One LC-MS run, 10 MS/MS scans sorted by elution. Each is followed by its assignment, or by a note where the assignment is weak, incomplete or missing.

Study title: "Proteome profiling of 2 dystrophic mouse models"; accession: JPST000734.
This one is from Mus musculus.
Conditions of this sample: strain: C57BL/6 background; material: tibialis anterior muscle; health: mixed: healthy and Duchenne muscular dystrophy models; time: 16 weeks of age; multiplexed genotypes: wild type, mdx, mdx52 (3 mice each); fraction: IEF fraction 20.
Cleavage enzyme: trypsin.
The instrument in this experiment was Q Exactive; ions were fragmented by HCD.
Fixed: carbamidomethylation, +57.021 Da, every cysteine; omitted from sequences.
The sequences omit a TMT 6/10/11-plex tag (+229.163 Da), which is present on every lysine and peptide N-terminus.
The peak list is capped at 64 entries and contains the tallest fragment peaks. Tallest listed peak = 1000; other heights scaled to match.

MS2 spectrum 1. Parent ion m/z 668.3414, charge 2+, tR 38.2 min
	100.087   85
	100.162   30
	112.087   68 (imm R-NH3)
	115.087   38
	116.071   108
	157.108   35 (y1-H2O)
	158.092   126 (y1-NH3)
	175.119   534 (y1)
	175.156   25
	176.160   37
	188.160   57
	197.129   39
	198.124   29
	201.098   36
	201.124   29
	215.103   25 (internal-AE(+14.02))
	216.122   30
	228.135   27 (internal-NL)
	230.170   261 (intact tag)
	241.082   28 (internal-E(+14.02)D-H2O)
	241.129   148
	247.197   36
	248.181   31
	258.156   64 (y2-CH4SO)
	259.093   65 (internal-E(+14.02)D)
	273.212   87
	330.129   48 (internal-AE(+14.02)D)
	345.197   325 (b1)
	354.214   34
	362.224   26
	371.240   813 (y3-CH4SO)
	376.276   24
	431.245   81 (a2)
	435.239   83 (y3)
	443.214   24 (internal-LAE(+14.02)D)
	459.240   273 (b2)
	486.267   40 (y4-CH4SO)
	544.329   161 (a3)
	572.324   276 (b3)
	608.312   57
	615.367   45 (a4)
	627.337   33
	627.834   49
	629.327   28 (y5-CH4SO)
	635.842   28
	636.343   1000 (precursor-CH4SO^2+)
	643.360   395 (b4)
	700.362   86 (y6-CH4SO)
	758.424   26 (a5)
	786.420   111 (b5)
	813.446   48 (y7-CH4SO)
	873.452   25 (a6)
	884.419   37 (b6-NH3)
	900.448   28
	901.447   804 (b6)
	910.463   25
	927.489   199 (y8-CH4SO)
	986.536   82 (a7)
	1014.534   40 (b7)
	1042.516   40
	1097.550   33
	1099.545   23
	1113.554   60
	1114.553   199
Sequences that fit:
1) DNLAE(+14.02)DIM(+15.99)R	90%
Theoretical neutral mass: 1334.6703 Da
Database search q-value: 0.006
Precursor neutral mass: 1334.668 Da

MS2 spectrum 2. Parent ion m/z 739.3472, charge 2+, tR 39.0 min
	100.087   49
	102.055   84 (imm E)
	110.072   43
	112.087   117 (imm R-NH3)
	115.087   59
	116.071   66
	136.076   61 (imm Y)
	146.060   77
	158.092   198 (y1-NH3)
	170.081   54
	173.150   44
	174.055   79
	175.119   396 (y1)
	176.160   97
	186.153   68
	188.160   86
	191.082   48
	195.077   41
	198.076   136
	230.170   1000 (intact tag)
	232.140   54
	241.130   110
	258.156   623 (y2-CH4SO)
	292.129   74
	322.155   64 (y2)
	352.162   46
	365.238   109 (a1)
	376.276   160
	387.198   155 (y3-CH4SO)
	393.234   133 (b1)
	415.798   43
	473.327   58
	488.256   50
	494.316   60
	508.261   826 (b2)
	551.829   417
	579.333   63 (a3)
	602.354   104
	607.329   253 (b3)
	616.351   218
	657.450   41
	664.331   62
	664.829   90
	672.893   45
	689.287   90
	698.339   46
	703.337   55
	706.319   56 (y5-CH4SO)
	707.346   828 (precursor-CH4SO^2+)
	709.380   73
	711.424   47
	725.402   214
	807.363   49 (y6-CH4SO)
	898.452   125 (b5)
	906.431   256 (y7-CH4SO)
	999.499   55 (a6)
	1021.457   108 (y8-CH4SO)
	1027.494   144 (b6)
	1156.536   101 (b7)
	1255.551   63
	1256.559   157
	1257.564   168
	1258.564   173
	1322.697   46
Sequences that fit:
1) YDVTW(+3.99)EEM(+15.99)R	85%
Theoretical neutral mass: 1476.6758 Da
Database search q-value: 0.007
Precursor neutral mass: 1476.680 Da

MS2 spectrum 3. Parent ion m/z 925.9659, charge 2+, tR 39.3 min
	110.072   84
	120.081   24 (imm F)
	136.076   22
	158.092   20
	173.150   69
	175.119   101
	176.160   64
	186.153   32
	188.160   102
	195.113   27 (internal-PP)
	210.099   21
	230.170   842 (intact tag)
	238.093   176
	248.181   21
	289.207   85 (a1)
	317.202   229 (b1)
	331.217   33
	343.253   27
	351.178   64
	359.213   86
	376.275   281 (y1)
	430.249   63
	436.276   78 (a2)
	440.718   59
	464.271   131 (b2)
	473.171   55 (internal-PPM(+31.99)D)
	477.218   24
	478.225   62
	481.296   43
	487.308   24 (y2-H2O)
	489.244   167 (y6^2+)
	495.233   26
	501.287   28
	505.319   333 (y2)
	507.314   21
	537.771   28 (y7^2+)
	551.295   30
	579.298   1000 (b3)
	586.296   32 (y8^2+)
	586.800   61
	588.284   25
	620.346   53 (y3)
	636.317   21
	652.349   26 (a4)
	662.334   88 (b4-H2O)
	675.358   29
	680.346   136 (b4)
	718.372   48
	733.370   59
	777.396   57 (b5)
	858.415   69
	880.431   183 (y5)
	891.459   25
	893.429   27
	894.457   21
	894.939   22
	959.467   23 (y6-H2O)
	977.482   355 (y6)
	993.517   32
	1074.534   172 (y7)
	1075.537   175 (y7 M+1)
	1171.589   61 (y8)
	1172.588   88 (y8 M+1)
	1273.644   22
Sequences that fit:
1) SFDTPPPPM(+31.99)DEK	90%
Theoretical neutral mass: 1849.9174 Da
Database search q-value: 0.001
Precursor neutral mass: 1849.917 Da

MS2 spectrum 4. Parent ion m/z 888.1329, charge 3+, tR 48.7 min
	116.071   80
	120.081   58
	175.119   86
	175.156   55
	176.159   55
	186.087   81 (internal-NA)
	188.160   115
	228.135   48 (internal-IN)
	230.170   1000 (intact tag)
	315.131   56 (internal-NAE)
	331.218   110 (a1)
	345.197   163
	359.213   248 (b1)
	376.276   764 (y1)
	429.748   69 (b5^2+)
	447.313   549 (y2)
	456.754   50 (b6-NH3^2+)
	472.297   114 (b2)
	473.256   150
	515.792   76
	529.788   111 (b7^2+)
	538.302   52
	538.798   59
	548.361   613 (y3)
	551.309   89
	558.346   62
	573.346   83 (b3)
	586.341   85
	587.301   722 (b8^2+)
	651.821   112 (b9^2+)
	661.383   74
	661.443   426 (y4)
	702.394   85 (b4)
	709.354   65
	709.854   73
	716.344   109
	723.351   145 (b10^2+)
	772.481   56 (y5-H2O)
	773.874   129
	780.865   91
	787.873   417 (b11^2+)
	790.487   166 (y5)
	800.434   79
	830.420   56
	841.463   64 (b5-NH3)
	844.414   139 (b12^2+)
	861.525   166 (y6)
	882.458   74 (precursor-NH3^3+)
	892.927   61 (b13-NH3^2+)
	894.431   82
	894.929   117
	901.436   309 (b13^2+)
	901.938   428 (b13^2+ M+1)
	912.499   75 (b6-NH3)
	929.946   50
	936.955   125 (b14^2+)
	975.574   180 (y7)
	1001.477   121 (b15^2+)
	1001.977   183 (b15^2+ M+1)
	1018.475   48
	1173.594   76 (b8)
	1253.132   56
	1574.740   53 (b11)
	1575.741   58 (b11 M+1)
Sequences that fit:
1) ELTERAEDEE(+14.02)EINAELTAK	60%
2) ELTERAEDEEE(+14.02)INAELTAK	25%
These differ only in where the modification sits.
Precursor neutral mass: 2661.377 Da

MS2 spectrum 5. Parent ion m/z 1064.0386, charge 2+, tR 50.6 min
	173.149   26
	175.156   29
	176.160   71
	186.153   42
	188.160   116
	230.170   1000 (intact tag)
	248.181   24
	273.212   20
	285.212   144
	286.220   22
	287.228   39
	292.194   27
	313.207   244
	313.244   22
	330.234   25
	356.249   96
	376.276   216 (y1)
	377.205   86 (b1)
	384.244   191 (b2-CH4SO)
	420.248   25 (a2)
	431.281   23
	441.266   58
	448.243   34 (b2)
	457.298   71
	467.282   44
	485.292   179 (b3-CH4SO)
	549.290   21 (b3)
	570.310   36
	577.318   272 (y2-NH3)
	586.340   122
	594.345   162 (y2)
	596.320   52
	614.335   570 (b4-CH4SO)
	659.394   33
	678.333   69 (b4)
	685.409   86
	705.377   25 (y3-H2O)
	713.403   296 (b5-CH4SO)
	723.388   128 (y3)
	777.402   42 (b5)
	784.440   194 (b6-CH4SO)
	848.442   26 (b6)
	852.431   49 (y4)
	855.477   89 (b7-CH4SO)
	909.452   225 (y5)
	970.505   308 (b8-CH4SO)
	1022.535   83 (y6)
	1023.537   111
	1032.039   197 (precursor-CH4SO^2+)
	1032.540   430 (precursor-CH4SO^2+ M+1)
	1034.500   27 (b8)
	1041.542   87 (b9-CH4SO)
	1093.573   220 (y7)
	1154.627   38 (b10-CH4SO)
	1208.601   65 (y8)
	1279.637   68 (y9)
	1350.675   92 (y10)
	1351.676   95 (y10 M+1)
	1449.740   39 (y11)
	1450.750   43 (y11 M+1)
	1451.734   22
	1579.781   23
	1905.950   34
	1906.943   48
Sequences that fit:
1) M(+15.99)ATEVAADALGEEW(+31.99)K	90%
Theoretical neutral mass: 2126.0607 Da
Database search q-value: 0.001
Precursor neutral mass: 2126.063 Da

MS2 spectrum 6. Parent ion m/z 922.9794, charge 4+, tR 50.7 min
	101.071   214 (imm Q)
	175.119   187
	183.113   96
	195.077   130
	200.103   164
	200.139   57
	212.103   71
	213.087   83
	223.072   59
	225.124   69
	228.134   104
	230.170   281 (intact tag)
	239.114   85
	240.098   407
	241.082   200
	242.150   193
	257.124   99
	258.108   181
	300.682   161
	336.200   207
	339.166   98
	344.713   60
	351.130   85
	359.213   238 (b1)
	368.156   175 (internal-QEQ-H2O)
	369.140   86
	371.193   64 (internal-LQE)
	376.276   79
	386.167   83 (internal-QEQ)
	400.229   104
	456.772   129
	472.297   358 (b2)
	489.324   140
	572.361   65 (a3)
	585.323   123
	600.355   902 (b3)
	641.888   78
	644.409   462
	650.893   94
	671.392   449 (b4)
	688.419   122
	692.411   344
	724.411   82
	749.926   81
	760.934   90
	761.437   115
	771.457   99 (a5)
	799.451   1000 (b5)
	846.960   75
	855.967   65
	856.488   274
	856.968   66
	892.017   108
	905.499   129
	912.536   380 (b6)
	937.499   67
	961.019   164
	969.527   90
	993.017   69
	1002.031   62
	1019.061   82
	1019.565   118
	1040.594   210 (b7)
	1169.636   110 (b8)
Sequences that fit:
1) ELQAQLQEQQVQVEMDM(+15.99)SKPDLTAALRD	45%
2) ELQAQLQEQQVQVEM(+15.99)DMSKPDLTAALRD	40%
These differ only in where the modification sits.
Precursor neutral mass: 3687.888 Da

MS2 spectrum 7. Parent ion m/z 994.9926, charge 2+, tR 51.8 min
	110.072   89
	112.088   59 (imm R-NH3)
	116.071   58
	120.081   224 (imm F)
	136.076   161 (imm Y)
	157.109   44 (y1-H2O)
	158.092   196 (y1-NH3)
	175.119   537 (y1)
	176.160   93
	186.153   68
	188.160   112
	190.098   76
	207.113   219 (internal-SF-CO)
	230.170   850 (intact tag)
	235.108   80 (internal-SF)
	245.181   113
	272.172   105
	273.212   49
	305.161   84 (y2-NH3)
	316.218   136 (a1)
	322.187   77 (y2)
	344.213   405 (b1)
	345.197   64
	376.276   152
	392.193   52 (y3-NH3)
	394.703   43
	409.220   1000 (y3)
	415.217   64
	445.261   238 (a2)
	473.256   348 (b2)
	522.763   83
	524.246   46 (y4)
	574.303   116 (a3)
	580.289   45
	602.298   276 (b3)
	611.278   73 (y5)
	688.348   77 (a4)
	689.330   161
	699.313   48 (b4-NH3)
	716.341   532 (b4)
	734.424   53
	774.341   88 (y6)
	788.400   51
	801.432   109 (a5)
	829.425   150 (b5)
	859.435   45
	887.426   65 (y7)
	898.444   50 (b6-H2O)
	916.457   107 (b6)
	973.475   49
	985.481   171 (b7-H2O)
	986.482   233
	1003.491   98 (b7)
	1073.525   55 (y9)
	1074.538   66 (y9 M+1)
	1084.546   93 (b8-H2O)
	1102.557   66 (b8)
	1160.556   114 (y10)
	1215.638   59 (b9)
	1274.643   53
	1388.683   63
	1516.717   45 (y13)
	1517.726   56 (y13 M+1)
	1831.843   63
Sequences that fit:
1) NQ(+0.98)ENISSVLYSDSFR	55%
2) N(+0.98)QENISSVLYSDSFR	45%
These differ only in where the modification sits.
Precursor neutral mass: 1987.971 Da

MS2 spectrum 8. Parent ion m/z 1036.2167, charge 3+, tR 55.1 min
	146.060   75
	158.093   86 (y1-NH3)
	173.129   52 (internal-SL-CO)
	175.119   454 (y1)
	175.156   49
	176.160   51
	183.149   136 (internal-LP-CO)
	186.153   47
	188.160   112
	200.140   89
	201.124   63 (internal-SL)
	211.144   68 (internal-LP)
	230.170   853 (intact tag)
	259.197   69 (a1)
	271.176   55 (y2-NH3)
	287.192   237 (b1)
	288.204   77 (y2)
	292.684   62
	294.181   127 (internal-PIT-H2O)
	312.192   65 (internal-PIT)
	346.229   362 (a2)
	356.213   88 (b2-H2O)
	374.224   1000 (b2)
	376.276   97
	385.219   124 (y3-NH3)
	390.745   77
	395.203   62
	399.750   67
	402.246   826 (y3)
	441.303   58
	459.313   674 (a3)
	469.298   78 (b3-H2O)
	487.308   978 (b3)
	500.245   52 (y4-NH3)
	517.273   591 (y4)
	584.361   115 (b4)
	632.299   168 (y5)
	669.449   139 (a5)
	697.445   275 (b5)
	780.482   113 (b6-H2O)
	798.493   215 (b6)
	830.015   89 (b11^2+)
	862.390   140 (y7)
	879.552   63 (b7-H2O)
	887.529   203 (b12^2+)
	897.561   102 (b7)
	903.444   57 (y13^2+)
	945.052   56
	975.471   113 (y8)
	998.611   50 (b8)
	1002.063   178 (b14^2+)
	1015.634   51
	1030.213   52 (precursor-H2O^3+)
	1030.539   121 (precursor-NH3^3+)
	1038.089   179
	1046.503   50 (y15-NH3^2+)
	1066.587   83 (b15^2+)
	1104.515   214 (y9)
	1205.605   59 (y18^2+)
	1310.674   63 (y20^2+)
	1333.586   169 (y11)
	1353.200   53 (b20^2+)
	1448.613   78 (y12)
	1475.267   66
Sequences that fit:
1) GSLPITVTW(+3.99)LKDNDEITEDDNIR	90%
Theoretical neutral mass: 3105.6236 Da
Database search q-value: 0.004
Precursor neutral mass: 3105.628 Da

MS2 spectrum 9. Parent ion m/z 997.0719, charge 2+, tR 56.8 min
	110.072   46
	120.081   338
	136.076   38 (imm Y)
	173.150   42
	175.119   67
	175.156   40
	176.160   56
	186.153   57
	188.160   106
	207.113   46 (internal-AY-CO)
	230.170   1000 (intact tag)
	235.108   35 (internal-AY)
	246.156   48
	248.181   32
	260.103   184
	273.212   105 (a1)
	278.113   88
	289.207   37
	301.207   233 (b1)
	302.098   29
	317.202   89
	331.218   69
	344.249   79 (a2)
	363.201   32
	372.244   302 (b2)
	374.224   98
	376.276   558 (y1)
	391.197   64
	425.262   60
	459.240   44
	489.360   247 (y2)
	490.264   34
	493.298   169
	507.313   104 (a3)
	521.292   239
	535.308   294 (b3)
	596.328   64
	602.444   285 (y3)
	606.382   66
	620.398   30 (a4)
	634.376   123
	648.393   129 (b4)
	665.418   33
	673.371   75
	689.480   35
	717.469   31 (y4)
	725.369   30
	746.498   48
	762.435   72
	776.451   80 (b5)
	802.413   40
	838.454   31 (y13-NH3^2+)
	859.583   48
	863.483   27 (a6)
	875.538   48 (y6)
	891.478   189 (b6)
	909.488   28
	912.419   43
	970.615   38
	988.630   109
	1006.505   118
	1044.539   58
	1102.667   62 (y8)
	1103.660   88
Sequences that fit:
1) AAYLQN(+0.98)LNSADLLK	98%
Theoretical neutral mass: 1992.1297 Da
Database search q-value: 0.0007
Precursor neutral mass: 1992.129 Da

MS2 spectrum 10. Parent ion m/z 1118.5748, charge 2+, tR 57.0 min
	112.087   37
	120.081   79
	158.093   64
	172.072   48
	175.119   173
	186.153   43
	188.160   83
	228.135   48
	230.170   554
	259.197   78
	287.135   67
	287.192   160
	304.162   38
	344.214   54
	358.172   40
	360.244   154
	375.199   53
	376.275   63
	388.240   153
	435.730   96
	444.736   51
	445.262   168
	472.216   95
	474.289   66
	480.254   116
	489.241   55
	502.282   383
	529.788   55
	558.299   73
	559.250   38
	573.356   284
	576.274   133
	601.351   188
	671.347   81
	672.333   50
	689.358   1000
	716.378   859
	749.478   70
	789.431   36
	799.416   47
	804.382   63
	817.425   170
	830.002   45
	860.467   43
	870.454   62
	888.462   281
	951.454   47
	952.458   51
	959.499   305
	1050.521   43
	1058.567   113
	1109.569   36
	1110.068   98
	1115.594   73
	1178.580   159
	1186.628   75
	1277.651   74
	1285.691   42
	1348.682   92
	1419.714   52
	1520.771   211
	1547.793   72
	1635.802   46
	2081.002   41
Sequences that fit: no peptide assigned
Precursor neutral mass: 2235.135 Da